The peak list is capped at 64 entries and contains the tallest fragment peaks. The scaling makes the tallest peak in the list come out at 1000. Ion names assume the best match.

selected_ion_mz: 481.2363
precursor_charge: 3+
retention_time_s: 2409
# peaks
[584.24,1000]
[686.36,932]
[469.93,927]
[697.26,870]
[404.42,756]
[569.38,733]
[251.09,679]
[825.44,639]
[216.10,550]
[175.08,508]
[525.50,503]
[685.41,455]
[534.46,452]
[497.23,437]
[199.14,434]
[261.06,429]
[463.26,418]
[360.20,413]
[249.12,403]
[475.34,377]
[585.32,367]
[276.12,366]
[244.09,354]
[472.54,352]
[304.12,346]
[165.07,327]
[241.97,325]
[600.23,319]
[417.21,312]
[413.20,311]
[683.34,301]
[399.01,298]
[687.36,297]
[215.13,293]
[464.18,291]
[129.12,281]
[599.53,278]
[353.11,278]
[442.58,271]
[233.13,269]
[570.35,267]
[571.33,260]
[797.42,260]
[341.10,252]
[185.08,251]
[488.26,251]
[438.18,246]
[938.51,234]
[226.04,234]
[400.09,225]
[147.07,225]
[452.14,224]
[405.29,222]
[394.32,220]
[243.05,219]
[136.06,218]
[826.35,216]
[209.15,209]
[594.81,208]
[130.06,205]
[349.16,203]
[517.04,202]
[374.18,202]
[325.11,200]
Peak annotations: y1 175.08; y3 360.20; y4 497.23; y5 584.24; y6 697.26; y6++ 349.16; y6+++ 233.13; y7 825.44; y7++ 413.20; y7+++ 276.12; y8 938.51; y8++ 469.93; y9++ 534.46; b2 244.09; b2-H2O 226.04; a2 216.10; y10++ or b5-NH3 600.23; prec-H2O+++ 475.34; y5 isotope 585.32; y7 isotope 826.35
ID: NEMEIQLSHANR
Estimated confidence: 90%
Alternatives: -
Molecular formula: C58H96N20O21S | Calculated mass: 1440.6780 Da | Precursor error: +6.3 ppm | Observed mass: 1440.687 Da | Cleavage: one end was not made by the enzyme | Order not shown by the fragments: N1-E2, A10-N11

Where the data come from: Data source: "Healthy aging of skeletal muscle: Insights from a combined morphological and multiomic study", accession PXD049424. Biological source: Homo sapiens. Sample details: material: skeletal muscle biopsy; clinical group: healthy (no neuromuscular disorder); extract: whole tissue protein lysate, tryptic digest. The sample was digested using trypsin. Acquired on Orbitrap Fusion Lumos with HCD. Fragment m/z values are accurate only to about 0.5.